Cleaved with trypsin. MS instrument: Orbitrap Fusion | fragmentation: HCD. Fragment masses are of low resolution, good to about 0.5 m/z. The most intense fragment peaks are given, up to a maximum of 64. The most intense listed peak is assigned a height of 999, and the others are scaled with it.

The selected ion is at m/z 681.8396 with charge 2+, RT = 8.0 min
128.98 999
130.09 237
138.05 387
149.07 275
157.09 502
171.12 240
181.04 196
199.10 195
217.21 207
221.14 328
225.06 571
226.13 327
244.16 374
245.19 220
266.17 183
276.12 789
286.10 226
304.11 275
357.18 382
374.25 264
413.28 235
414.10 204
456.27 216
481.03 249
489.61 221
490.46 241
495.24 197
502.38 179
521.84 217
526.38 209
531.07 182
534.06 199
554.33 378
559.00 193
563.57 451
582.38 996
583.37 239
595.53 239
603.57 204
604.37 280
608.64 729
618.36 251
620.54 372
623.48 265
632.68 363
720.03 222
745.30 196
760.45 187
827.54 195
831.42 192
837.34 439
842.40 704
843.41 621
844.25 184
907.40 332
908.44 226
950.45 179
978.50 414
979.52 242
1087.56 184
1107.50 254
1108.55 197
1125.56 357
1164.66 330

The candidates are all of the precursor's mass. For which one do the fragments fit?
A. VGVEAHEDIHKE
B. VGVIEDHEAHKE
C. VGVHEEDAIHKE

A
b and y ions that find a matching peak: 16 for A, 10 for B and 14 for C.

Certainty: firm
Peaks accounted for: 128.98 a(2); 157.09 b(2); 276.12 y(2); 357.18 a(4); 413.28 y(3); 456.27 b(5); 526.38 y(4); 554.33 y(9)²⁺; 837.34 b(8); 907.40 y(7); 908.44 y(7) isotope; 950.45 b(9); 978.50 y(8); 979.52 y(8) isotope; 1087.56 b(10); 1107.50 y(9); 1108.55 y(9) isotope